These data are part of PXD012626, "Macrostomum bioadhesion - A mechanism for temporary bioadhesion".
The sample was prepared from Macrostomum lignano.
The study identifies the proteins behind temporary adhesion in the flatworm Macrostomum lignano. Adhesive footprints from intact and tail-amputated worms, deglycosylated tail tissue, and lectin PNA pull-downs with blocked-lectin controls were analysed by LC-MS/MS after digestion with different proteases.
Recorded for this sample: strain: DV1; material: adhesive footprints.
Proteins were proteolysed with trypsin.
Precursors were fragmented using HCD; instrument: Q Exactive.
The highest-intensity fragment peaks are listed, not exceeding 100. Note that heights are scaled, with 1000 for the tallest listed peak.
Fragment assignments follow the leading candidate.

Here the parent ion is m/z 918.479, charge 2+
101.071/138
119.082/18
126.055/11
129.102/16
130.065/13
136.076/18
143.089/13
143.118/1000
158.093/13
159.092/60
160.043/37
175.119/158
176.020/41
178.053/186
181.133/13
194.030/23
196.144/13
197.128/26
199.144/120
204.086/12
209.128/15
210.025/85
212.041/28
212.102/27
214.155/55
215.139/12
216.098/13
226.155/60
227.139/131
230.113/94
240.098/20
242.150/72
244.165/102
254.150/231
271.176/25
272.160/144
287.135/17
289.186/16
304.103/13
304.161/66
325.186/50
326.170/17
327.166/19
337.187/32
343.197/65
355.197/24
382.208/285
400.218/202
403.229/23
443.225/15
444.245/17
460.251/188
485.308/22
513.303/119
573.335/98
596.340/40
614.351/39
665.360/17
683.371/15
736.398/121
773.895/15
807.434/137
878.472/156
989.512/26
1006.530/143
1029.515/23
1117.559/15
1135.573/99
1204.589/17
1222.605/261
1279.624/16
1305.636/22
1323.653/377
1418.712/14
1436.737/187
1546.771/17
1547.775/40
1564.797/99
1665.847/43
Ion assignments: 175.119 = y1 +R | 304.161 = y2 +E | 403.229 = y3 +V | 460.251 = y4 +G | 573.335 = y5 +L | 736.398 = y6 +Y | 807.434 = y7 +A | 878.472 = y8 +A | 1006.530 = y9 +Q | 1135.573 = y10 +E | 1222.605 = y11 +S | 1323.653 = y12 +T | 1436.737 = y13 +L | 1564.797 = y14 +Q | 1665.847 = y15 +T | 272.160 = b2 +[Carbamidomethyl]-LT | 400.218 = b3 +Q | 513.303 = b4 +L | 614.351 = b5 +T | 1029.515 = b9 | 158.093 = y1-NH3 | 287.135 = y2-NH3 | 443.225 = y4-NH3 | 989.512 = y9-NH3 | 1117.559 = y10-H2O | 1204.589 = y11-H2O | 1305.636 = y12-H2O | 1546.771 = y14-H2O | 1547.775 = y14-NH3 | 773.895 = y14-H2O++ | 254.150 = b2-H2O | 382.208 = b3-H2O | 596.340 = b5-H2O | 683.371 = b6-H2O | 143.118 = a1 | 244.165 = a2 | 485.308 = a4 | 197.128 = internal LT-H2O | 212.102 = internal TQ-H2O | 214.155 = internal QL-CO | 215.139 = internal LT | 230.113 = internal TQ | 242.150 = internal QL | 325.186 = internal TQL-H2O | 343.197 = internal TQL | 444.245 = internal TQLT | 101.071 = Q immonium | 136.076 = Y immonium
Top hit: [Carbamidomethyl]-LTQLTSEQAAYLGVER - 75%
Measured neutral mass: 1834.943 Da